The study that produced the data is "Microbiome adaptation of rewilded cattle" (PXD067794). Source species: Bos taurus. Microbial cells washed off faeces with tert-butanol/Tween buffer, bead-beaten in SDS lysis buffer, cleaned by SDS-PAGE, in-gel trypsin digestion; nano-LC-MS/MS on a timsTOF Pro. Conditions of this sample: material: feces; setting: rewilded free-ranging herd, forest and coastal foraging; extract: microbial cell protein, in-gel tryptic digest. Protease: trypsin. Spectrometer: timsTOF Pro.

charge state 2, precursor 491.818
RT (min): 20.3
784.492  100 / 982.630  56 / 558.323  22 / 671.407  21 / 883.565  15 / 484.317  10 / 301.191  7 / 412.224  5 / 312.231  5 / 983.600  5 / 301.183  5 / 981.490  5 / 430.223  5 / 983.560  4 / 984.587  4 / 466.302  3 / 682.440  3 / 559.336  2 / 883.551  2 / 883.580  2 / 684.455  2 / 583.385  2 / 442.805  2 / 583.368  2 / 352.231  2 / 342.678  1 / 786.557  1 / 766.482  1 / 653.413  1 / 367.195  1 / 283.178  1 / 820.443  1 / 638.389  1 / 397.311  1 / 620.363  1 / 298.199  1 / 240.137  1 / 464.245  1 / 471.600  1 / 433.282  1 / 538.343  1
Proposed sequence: VVLLKEPGK - 0.99
Mods: none
Monoisotopic mass: 981.6223 Da
Matched intensity: 78%
Backbone bonds with an ion: 6 of 8
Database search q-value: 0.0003
Taxon: Bos taurus
Order taken from the database: P7-K9
Fragment ions:
784.492  100 [y7] / 982.630  56 [p] / 558.323  22 [y5] / 671.407  21 [y6] / 883.565  15 [y8] / 484.317  10 [?] / 301.191  7 [y3] / 412.224  5 [y4-H2O] / 312.231  5 [b3] / 983.600  5 [?] / 301.183  5 [?] / 981.490  5 [?] / 430.223  5 [y4] / 983.560  4 [?] / 984.587  4 [?] / 466.302  3 [?] / 682.440  3 [b6] / 559.336  2 [?] / 883.551  2 [?] / 883.580  2 [?] / 684.455  2 [?] / 583.385  2 [?] / 442.805  2 [?] / 583.368  2 [?] / 352.231  2 [?] / 342.678  1 [?] / 786.557  1 [?] / 766.482  1 [y7-H2O] / 653.413  1 [?] / 367.195  1 [?] / 283.178  1 [y3-H2O] / 820.443  1 [?] / 638.389  1 [?] / 397.311  1 [?] / 620.363  1 [?] / 298.199  1 [?] / 240.137  1 [?] / 464.245  1 [?] / 471.600  1 [?] / 433.282  1 [y8-H2O++] / 538.343  1 [?]